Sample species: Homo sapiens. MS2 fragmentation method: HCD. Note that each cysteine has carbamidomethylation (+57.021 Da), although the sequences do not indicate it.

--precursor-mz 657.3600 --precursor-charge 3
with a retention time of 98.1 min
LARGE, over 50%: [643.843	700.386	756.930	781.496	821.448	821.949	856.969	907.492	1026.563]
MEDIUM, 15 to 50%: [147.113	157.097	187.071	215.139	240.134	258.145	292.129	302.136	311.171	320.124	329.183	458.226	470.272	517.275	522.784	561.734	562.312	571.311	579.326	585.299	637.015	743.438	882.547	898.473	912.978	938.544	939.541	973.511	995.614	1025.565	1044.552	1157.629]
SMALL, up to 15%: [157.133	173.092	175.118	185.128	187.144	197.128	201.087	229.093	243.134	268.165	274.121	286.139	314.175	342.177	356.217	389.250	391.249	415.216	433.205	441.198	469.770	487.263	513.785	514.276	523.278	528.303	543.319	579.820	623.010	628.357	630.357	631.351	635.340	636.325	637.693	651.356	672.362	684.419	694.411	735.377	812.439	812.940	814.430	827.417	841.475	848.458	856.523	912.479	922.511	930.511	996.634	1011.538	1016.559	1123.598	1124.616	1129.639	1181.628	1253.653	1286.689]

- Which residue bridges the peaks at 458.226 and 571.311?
  gap=113.085; residue=leucine or isoleucine (L/I); residue mass=113.084

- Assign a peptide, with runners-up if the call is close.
  [+43.0058]-LTAEILELAGNAARDNKK [99%]

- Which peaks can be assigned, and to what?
  907.492: y17^2
700.386: y13^2
856.969: y16^2
821.949: y15^2 13C
821.448: y15^2
756.930: y14^2
643.843: y12^2
157.097: b1
240.134: b2-18
458.226: b4
311.171: b3-18
1044.552: y10
215.139: internal-EI-28
973.511: y9
258.145: b2
329.183: b3
579.326: y11^2
1157.629: y11
302.136: internal-TAE
898.473: y8-18
522.784: y10^2
912.978: b17^2 13C
147.113: y1
571.311: b5
912.479: b17^2
356.217: internal-EIL
487.263: y9^2
243.134: internal-EI
635.340: y12-17^2
201.087: internal-AE
812.940: y15-17^2
1286.689: y12
389.250: y3
848.458: y16-17^2
651.356: parent-18^3
812.439: y15-18^2
173.092: internal-TA
185.128: internal-LA
157.133: internal-LA-28
514.276: internal-RDNK
415.216: internal-TAEI

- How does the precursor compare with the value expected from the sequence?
  Compared with the calculated m/z (657.3604), the error amounts to -0.5 ppm.